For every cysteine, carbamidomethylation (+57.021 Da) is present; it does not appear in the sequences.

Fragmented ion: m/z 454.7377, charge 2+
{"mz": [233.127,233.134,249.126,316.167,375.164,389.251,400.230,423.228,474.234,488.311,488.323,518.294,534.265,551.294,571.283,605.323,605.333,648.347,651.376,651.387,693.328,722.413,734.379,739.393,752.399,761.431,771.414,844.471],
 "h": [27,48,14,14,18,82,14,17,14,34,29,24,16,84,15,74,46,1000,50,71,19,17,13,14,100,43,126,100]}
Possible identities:
1. M[Oxidation]LPQTFR: 0.98
Mass error: +2.5 ppm
Explained intensity: 58%
Cleavages seen: 4 of 6
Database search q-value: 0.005
Peaks accounted for:
y5 648.347
y4 551.294
a2 233.134
y6 761.431
y3 423.228
y4-17 534.265
internal PQTF 474.234
y5-17^2+ 316.167

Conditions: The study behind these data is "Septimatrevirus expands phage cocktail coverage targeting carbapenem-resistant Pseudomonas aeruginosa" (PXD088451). Proteins extracted in SDT buffer at 95°C, FASP digestion with trypsin, peptides extracted with formic acid/acetonitrile into PEG-preloaded vials; nanoLC (RSLC, 2-column, 108 min) DDA on timsTOF HT. Peptides were produced with trypsin as the protease. MS used: timsTOF HT.